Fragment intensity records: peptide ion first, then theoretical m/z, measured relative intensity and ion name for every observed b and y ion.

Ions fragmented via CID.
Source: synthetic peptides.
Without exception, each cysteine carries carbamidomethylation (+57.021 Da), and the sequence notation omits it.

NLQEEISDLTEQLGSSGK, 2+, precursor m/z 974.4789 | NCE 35
1801.84/2.0 [b17]
1744.82/2.0 [b16]
1720.82/3.0 [y16]
1657.79/7.0 [b15]
1592.77/16.0 [y15]
1570.76/13.0 [b14]
1513.74/26.0 [b13]
1463.72/18.0 [y14]
1400.65/16.0 [b12]
1334.68/30.0 [y13]
1272.60/12.0 [b11]
1221.60/100.0 [y12]
1143.55/19.0 [b10]
1134.56/41.0 [y11]
1042.51/22.0 [b9]
1019.54/28.0 [y10]
929.42/22.0 [b8]
917.46/7.0 [y17^2]
906.45/58.0 [y9]
860.92/31.0 [y16^2]
814.39/12.0 [b7]
805.41/41.0 [y8]
796.89/14.0 [y15^2]
732.36/2.0 [y14^2]
727.36/30.0 [b6]
676.36/29.0 [y7]
667.84/1.0 [y13^2]
614.28/15.0 [b5]
567.79/2.0 [y11^2]
548.30/24.0 [y6]
485.24/7.0 [b4]
435.22/29.0 [y5]
378.20/9.0 [y4]
356.19/6.0 [b3]
291.17/4.0 [y3]

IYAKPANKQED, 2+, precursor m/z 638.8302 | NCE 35
1014.57/5.0 [b9]
1000.51/22.0 [y9]
929.47/10.0 [y8]
886.51/19.0 [b8]
801.37/100.0 [y7]
758.42/5.0 [b7]
704.32/2.0 [y6]
582.29/12.0 [y10^2]
573.34/3.0 [b5]
572.31/36.0 [b10^2]
519.24/5.0 [y4]
507.79/15.0 [b9^2]
500.76/17.0 [y9^2]
476.29/4.0 [b4]
465.24/5.0 [y8^2]
391.15/3.0 [y3]
348.19/15.0 [b3]
277.15/17.0 [b2]

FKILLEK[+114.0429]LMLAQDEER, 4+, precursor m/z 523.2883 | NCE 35
991.45/2.0 [y8]
986.60/2.0 [b7]
893.99/2.0 [b14^2]
860.41/9.0 [y7]
829.47/10.0 [b13^2]
794.90/3.0 [y12^2]
771.96/19.0 [b12^2]
747.33/17.0 [y6]
744.47/24.0 [b6]
738.36/35.0 [y11^2]
707.93/90.0 [b11^2]
676.29/52.0 [y5]
673.84/49.0 [y10^2]
672.41/84.0 [b10^2]
648.36/19.0 [y15^3]
639.34/25.0 [b15^3]
615.42/49.0 [b5]
596.33/18.0 [b14^3]
567.97/3.0 [y13^3]
553.32/17.0 [b13^3]
552.77/27.0 [y9^2]
550.35/31.0 [b8^2]
548.23/100.0 [y4]
530.27/4.0 [y12^3]
514.97/65.0 [b12^3]
502.34/38.0 [b4]
496.23/30.0 [y8^2]
493.81/35.0 [b7^2]
492.58/15.0 [y11^3]
472.29/73.0 [b11^3]
448.61/21.0 [b10^3]
433.20/30.0 [y3]
430.71/34.0 [y7^2]
410.91/11.0 [b9^3]
389.25/47.0 [b3]
374.17/29.0 [y6^2]
372.74/26.0 [b6^2]
367.23/1.0 [b8^3]
338.65/36.0 [y5^2]
329.54/32.0 [b7^3]
308.22/15.0 [b5^2]
304.16/21.0 [y2]
276.17/7.0 [b2]
274.62/8.0 [y4^2]
251.67/3.0 [b4^2]
217.11/6.0 [y3^2]
195.13/1.0 [b3^2]
175.12/7.0 [y1]

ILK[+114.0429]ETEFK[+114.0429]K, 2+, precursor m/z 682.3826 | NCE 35
1217.65/16.0 [b8]
1137.59/13.0 [y7]
975.51/7.0 [b7]
895.45/49.0 [y6]
828.45/8.0 [b6]
766.41/26.0 [y5]
699.40/5.0 [b5]
665.36/42.0 [y4]
625.84/67.0 [y8^2]
609.33/5.0 [b8^2]
598.36/11.0 [b4]
569.30/100.0 [y7^2]
536.32/19.0 [y3]
488.26/2.0 [b7^2]
469.31/33.0 [b3]
389.25/9.0 [y2]
227.18/2.0 [b2]

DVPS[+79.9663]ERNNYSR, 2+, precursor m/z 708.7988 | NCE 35
1242.48/3.0 [b10]
1105.44/1.0 [y8]
938.44/1.0 [y7]
809.40/1.0 [y6]
653.30/4.0 [y5]
651.29/60.0 [y10^2]
621.74/2.0 [b10^2]
608.20/2.0 [b5]
601.75/38.0 [y9^2]
553.22/100.0 [y8^2]
539.26/1.0 [y4]
469.73/11.0 [y7^2]
425.21/1.0 [y3]
405.20/5.0 [y6^2]
312.16/2.0 [b3]

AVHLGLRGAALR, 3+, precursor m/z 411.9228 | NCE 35
532.33/100.0 [y10^2]
487.30/3.2 [y5]
463.80/51.6 [y9^2]
421.26/4.8 [b4]
407.26/22.6 [y8^2]
402.75/3.2 [b8^2]
378.75/3.2 [y7^2]
374.23/1.6 [b7^2]
308.17/17.7 [b3]
171.11/4.8 [b2]

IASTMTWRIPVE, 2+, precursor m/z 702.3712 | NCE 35
1256.68/2.0 [b11]
1219.61/5.0 [y10]
1132.58/3.0 [y9]
1060.56/100.0 [b9]
1031.53/7.0 [y8]
947.48/29.0 [b8]
900.49/32.0 [y7]
799.45/18.0 [y6]
791.38/3.0 [b7]
645.83/2.0 [y11^2]
628.84/43.0 [b11^2]
613.37/21.0 [y5]
610.31/17.0 [y10^2]
605.30/4.0 [b6]
579.31/12.0 [b10^2]
566.79/1.0 [y9^2]
530.78/3.0 [b9^2]
516.27/2.0 [y8^2]
504.25/5.0 [b5]
474.24/2.0 [b8^2]
457.27/20.0 [y4]
373.21/2.0 [b4]
344.18/41.0 [y3]
247.13/1.0 [y2]

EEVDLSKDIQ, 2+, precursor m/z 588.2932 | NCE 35
1029.51/94.7 [b9]
917.49/50.0 [y8]
916.43/18.4 [b8]
818.43/100.0 [y7]
801.40/15.8 [b7]
703.40/52.6 [y6]
673.30/26.3 [b6]
523.77/34.2 [y9^2]
515.26/36.8 [b9^2]
503.28/63.1 [y4]
473.19/21.1 [b4]
459.25/23.7 [y8^2]
458.72/13.2 [b8^2]
409.72/5.3 [y7^2]
401.20/5.3 [b7^2]
375.19/39.5 [y3]
358.16/26.3 [b3]
260.16/10.5 [y2]
259.09/21.1 [b2]

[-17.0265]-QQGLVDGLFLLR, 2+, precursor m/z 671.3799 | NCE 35
1167.64/7.0 [b11]
1054.56/5.0 [b10]
941.47/7.0 [b9]
932.56/31.0 [y8]
833.49/100.0 [y7]
794.40/7.0 [b8]
718.46/1.0 [y6]
661.44/6.0 [y5]
615.86/1.0 [y11^2]
551.83/3.0 [y10^2]
548.36/11.0 [y4]
509.27/49.0 [b5]
410.20/30.0 [b4]
401.29/10.0 [y3]
297.12/10.0 [b3]
288.20/6.0 [y2]
240.10/1.0 [b2]

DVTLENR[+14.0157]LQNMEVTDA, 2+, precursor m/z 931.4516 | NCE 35
1556.77/21.0 [b13]
1457.71/38.0 [b12]
1433.67/1.0 [y12]
1328.66/30.0 [b11]
1304.63/3.0 [y11]
1197.62/16.0 [b10]
1083.58/35.0 [b9]
1020.47/3.0 [y9]
955.52/22.0 [b8]
907.38/17.0 [y8]
886.93/64.0 [b15^2]
873.94/6.0 [y15^2]
842.44/11.0 [b7]
829.41/100.0 [b14^2]
824.40/5.0 [y14^2]
779.32/74.0 [y7]
773.88/1.0 [y13^2]
729.36/63.0 [b12^2]
717.34/5.0 [y12^2]
672.32/4.0 [b6]
665.28/15.0 [y6]
652.82/6.0 [y11^2]
599.31/2.0 [b10^2]
558.28/3.0 [b5]
534.24/18.0 [y5]
429.23/1.0 [b4]
405.20/17.0 [y4]
316.15/2.0 [b3]
306.13/7.0 [y3]

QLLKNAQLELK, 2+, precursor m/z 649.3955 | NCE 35
1169.73/83.0 [y10]
1151.68/8.0 [b10]
1056.64/16.0 [y9]
1038.59/4.0 [b9]
943.56/8.0 [y8]
909.55/4.0 [b8]
815.46/2.0 [y7]
796.47/4.0 [b7]
701.42/100.0 [y6]
668.41/3.0 [b6]
630.38/42.0 [y5]
597.37/33.0 [b5]
585.37/77.0 [y10^2]
576.34/11.0 [b10^2]
528.82/19.0 [y9^2]
519.80/11.0 [b9^2]
502.32/11.0 [y4]
483.33/3.0 [b4]
472.28/12.0 [y8^2]
455.28/4.0 [b8^2]
408.23/5.0 [y7^2]
398.74/2.0 [b7^2]
389.24/11.0 [y3]
355.23/9.0 [b3]
351.21/2.0 [y6^2]
334.71/2.0 [b6^2]
299.19/1.0 [b5^2]
260.20/10.0 [y2]
242.15/22.0 [b2]